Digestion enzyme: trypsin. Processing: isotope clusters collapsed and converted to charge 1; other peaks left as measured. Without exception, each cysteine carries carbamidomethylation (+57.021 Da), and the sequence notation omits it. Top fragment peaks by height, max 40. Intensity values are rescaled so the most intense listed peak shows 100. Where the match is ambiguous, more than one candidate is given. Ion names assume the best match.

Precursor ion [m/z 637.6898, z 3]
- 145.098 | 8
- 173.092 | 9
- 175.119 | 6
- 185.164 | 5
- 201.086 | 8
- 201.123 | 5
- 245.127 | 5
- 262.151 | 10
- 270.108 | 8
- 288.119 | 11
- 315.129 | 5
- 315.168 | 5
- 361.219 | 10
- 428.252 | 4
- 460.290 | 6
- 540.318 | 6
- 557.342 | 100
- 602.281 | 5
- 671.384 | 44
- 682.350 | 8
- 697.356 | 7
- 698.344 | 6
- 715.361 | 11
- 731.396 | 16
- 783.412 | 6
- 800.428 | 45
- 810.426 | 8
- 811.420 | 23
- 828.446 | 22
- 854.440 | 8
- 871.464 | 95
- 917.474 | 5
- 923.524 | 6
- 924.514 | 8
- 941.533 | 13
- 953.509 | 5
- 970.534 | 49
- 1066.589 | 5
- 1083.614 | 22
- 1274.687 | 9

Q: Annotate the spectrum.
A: y1+ at 175.119 | y2+ at 262.151 | y3+ at 361.219 | y4+ at 460.290 | y5+ at 557.342 | y6+ at 671.384 | y7+ at 800.428 | y8+ at 871.464 | y9+ at 970.534 | y10+ at 1083.614 | b2+ at 173.092 | b3+ at 288.119 | b6+ at 602.281 | b7+ at 715.361 | b8+ at 828.446 | b9+ at 941.533 | y2-NH3+ at 245.127 | y5-NH3+ at 540.318 | y8-NH3+ at 854.440 | y9-NH3+ at 953.509 | y10-NH3+ at 1066.589 | b3-H2O+ at 270.108 | b7-H2O+ at 697.356 | b7-NH3+ at 698.344 | b8-NH3+ at 811.420 | b9-H2O+ at 923.524 | b9-NH3+ at 924.514 | a2+ at 145.098 | internal-AE at 201.086 | internal-SL at 201.123 | internal-AEN at 315.129 | internal-LNS at 315.168 | internal-LNSL at 428.252

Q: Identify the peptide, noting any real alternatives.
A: ATDLNSLLLVAENPVVSR
Confidence: secure

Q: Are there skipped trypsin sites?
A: None present.

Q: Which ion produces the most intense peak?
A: m/z: 557.342 | Ion: y5+ | Description: the last 5 residues (PVVSR), charge 1+

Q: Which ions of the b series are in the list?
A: b2, b3, b6, b7, b8 and b9.